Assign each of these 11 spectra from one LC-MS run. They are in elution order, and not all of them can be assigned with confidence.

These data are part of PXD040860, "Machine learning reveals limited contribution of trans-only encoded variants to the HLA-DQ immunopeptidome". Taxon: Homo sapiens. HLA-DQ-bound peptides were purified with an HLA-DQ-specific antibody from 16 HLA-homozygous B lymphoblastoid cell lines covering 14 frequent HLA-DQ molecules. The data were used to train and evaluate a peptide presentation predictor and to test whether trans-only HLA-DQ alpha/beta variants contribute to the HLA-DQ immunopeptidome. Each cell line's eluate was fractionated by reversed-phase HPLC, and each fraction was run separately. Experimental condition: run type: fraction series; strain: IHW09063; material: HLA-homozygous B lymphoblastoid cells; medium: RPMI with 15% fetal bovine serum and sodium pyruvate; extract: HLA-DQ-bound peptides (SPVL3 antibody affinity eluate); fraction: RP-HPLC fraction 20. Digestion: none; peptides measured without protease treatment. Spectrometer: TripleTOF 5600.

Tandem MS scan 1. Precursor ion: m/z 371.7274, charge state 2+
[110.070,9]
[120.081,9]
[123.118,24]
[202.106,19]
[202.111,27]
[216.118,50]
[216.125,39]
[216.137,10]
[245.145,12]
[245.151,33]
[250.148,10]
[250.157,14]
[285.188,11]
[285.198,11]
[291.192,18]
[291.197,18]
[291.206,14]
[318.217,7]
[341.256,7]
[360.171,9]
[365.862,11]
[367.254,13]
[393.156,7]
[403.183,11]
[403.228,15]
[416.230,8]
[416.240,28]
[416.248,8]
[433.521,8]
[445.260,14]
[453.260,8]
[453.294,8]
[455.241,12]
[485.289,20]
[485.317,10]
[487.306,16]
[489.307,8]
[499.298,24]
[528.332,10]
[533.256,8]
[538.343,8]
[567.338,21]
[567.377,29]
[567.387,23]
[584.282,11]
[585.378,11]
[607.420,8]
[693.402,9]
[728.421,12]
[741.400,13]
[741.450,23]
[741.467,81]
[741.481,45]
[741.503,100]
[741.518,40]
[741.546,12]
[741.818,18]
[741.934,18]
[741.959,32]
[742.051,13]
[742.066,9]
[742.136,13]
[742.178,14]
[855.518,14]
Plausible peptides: no reliable match

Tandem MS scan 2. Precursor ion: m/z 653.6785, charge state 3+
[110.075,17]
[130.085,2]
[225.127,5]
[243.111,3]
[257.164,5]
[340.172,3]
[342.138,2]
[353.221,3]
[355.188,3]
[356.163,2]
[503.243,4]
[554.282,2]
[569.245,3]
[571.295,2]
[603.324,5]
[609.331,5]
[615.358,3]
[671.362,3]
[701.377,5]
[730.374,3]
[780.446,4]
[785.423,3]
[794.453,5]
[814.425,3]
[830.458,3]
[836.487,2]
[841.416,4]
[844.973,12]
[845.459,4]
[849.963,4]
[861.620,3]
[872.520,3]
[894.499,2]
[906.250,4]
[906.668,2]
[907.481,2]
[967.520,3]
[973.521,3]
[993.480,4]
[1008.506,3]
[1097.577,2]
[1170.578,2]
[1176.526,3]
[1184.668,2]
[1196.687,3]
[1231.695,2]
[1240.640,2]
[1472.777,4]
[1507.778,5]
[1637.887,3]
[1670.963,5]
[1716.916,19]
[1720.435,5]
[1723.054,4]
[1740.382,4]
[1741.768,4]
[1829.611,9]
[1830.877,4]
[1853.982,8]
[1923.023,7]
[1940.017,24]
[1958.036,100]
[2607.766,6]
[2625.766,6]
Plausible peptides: unassigned

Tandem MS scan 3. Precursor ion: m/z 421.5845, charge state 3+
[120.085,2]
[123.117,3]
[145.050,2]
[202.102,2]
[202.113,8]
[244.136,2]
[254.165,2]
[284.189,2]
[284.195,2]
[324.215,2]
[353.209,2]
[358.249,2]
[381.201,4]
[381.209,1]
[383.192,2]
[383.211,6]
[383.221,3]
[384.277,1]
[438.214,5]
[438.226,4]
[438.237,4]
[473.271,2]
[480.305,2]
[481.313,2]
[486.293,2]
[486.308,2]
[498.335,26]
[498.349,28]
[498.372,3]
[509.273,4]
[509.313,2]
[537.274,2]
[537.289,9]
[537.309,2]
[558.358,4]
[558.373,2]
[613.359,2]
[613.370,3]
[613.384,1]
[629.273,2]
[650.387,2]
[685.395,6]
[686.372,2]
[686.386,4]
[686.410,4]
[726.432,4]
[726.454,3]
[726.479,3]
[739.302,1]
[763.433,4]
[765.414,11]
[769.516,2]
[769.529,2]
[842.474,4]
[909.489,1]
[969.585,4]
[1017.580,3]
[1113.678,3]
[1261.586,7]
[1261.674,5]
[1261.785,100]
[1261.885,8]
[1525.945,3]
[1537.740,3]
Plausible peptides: {"RSHGVLDPRLL": 0.95}
Cleavages seen: 6 of 10; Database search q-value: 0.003; From protein: UbiA prenyltransferase domain-containing protein 1 (UBIAD1, Q9Y5Z9); Position in protein: 74-84; Organism: Homo sapiens
Identified fragments: y(4)+ 498.335, y(5)+ 613.370, y(6)+ 726.454, b(2)+ 244.136, b(3)+ 381.201, b(4)+ 438.226, b(5)+ 537.289, b(6)+ 650.387, b(7)+ 765.414, b(7)++ 383.211, y(4)-NH3+ 481.313, a(3)+ 353.209

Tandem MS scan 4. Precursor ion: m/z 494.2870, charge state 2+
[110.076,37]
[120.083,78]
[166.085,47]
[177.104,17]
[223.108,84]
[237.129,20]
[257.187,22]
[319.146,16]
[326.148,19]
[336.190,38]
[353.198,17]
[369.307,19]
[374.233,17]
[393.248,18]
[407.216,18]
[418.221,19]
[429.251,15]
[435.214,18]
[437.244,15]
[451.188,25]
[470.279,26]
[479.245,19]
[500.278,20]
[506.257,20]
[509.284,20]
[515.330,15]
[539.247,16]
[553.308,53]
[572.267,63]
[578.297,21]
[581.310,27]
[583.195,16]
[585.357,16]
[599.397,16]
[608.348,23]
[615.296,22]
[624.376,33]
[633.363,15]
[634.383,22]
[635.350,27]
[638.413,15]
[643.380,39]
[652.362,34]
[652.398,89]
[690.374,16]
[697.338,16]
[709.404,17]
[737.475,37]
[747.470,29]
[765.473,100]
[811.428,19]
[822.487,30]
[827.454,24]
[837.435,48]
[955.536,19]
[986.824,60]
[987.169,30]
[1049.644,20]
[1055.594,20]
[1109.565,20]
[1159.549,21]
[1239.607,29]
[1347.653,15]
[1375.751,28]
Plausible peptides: {"KSHTVVIGF": 0.80, "something else": 0.20}
Identified fragments: y(1)+ 166.085, y(2)+ 223.108, y(3)+ 336.190, b(3)+ 353.198, b(5)+ 553.308, b(6)+ 652.362, b(7)+ 765.473, b(8)+ 822.487, b(6)-H2O+ 634.383, b(6)-NH3+ 635.350, b(7)-H2O+ 747.470, b(7)-H2O++ 374.233, a(6)+ 624.376, a(7)+ 737.475, int(SHT) 326.148, int(HTVV) 437.244, imm. F 120.083

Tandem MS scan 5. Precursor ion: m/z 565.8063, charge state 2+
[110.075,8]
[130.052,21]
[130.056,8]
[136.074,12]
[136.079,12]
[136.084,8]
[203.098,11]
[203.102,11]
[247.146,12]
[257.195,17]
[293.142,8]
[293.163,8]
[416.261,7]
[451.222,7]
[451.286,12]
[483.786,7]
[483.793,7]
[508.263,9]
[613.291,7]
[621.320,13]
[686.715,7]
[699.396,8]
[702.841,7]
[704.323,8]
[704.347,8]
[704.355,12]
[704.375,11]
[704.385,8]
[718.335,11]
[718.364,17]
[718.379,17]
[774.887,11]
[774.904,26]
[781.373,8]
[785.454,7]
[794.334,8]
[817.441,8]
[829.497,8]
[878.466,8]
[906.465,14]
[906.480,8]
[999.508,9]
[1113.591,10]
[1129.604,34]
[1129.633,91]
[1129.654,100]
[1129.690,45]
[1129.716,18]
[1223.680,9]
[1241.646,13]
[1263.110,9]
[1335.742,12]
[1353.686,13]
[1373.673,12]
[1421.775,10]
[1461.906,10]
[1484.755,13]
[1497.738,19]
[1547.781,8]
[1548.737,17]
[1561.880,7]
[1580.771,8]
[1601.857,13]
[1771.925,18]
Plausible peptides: unassigned

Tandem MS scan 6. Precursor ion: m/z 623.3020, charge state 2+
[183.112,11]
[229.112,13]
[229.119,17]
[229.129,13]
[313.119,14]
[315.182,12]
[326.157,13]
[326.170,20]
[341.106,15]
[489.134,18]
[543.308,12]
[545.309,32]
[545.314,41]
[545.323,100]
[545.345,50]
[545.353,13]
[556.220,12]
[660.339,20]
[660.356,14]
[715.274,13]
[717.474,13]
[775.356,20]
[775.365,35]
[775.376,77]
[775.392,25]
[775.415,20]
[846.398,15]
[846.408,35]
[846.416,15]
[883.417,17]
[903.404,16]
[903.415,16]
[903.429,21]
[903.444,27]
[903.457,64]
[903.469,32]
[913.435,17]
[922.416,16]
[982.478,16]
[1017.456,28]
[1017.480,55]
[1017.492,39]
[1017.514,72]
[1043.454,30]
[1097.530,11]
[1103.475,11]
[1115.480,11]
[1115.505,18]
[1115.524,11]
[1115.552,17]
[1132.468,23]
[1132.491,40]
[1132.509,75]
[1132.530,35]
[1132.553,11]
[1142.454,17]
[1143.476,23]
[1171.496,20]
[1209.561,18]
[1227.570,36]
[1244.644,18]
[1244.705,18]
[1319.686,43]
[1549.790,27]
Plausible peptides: {"IDNGADDWRIA": 0.99}
Cleavages seen: 8 of 10; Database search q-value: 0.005; From protein: Small conductance calcium-activated potassium channel protein 3 (KCNN3, Q9UGI6); Position in protein: 347-357; Organism: Homo sapiens
Identified fragments: y(4)+ 545.323, y(5)+ 660.339, y(6)+ 775.376, y(7)+ 846.408, y(8)+ 903.429, y(9)+ 1017.480, y(10)+ 1132.509, b(2)+ 229.119, b(9)+ 1043.454, y(10)-NH3+ 1115.480

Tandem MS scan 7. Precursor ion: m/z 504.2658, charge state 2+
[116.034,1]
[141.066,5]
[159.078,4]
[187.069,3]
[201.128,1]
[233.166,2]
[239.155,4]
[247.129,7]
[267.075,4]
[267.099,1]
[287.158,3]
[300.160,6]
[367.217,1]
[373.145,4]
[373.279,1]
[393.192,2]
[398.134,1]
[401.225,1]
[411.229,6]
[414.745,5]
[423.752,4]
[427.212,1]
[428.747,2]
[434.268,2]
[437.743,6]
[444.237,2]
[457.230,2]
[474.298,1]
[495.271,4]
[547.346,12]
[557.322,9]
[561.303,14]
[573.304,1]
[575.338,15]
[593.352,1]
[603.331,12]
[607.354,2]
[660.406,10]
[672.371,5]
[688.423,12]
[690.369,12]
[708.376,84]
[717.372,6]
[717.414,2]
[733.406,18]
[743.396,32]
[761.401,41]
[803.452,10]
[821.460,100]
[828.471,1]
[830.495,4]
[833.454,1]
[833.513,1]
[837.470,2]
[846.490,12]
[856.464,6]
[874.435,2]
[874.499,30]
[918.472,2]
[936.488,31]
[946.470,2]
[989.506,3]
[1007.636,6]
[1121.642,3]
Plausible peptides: {"ADLFRGTLD": 0.98}
Cleavages seen: 7 of 8; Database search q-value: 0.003; From protein: Heat shock cognate 71 kDa protein (HSPA8, P11142); Position in protein: 307-315; Organism: Homo sapiens
Identified fragments: y(2)+ 247.129, y(5)+ 561.303, y(6)+ 708.376, y(7)+ 821.460, y(7)++ 411.229, y(8)+ 936.488, b(2)+ 187.069, b(3)+ 300.160, b(5)+ 603.331, b(7)+ 761.401, b(8)+ 874.499, b(8)++ 437.743, y(1)-H2O+ 116.034, y(6)-H2O+ 690.369, y(7)-H2O+ 803.452, y(8)-H2O+ 918.472, b(7)-H2O+ 743.396, b(8)-H2O+ 856.464, b(8)-H2O++ 428.747, a(2)+ 159.078, a(5)+ 575.338, a(7)+ 733.406, a(8)+ 846.490, parent-H2O++ 495.271

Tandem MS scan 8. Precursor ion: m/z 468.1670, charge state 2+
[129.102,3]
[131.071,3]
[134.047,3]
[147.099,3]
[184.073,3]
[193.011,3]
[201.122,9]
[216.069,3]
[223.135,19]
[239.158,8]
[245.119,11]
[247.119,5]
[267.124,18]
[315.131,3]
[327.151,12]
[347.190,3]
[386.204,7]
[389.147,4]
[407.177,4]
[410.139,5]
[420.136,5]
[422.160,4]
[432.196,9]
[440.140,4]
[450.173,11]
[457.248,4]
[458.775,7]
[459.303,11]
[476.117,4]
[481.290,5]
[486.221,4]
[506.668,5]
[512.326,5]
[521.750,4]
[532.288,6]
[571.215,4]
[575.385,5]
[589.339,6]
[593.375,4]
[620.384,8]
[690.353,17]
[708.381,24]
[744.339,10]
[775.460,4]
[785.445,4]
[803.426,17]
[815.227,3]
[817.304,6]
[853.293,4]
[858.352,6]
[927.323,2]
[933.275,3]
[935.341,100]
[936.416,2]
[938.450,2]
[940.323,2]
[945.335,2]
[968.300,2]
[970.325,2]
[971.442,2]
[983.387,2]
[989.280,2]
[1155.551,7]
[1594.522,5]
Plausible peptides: unidentified

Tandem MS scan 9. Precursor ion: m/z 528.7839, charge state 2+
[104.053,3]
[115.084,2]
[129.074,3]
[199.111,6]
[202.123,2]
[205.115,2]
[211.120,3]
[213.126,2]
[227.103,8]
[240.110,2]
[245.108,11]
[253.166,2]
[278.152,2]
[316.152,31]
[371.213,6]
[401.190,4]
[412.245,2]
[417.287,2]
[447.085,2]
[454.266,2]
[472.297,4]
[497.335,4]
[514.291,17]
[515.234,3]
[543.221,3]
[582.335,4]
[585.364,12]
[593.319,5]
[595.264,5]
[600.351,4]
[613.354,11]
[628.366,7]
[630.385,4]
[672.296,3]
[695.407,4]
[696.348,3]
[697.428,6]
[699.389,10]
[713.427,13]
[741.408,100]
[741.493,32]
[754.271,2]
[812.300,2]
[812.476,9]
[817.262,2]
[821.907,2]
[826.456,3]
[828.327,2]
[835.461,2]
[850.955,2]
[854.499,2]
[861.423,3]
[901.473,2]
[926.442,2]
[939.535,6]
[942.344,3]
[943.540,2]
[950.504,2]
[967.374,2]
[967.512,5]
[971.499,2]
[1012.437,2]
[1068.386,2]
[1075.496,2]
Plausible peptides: {"[Acetyl]-AMLRVQPEA": 0.98}
Cleavages seen: 7 of 8; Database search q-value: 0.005; From protein: Proteasome activator complex subunit 1 (PSME1, Q06323); Position in protein: 2-10; Organism: Homo sapiens
Identified fragments: y(3)+ 316.152, y(6)+ 699.389, y(7)+ 812.476, y(8)+ 943.540, b(2)+ 245.108, b(4)+ 514.291, b(5)+ 613.354, b(6)+ 741.408, b(6)++ 371.213, b(8)+ 967.512, b(8)-NH3+ 950.504, a(5)+ 585.364, a(6)+ 713.427, a(8)+ 939.535, int(PE-CO) 199.111, int(PE) 227.103, imm. M 104.053

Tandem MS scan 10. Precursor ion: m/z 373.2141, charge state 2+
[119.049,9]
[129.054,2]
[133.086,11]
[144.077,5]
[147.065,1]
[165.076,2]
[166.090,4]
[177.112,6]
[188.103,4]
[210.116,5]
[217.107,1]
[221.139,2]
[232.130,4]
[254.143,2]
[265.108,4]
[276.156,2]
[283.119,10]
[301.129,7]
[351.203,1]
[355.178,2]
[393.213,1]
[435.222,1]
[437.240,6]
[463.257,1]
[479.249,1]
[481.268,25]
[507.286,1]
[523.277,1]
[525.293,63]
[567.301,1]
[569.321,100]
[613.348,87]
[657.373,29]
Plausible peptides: none found

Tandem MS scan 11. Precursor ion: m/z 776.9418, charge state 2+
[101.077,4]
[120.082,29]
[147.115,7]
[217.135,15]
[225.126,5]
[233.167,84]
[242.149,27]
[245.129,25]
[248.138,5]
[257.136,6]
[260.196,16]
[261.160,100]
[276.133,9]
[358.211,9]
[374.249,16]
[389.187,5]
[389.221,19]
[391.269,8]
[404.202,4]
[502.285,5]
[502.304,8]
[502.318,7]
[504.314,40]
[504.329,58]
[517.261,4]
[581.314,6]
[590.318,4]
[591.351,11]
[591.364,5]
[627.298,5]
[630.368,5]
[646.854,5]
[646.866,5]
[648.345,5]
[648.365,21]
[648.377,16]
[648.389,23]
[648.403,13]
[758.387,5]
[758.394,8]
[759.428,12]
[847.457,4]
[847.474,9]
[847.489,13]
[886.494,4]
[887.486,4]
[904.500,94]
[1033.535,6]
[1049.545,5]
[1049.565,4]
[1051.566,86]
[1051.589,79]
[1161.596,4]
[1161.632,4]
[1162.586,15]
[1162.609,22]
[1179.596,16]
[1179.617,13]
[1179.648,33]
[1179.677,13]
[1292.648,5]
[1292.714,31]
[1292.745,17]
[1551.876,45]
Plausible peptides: none found